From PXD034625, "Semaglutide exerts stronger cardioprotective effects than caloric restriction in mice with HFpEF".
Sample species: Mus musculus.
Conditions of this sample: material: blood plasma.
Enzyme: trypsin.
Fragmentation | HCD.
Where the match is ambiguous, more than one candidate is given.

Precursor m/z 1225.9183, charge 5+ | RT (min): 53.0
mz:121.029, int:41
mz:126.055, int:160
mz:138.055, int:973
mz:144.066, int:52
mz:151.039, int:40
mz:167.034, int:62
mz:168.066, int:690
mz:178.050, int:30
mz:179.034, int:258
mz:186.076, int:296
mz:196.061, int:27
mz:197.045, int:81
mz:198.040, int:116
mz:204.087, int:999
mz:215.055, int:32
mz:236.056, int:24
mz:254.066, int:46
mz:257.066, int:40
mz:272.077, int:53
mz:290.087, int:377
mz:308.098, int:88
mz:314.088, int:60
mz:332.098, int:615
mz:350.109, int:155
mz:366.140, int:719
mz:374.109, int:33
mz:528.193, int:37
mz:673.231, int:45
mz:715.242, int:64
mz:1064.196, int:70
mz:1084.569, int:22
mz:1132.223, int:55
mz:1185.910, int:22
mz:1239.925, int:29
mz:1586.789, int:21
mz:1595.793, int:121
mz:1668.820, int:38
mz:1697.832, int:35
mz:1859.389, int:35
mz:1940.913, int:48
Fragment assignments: none
Sequence: unknown
Measured neutral mass: 6124.555 Da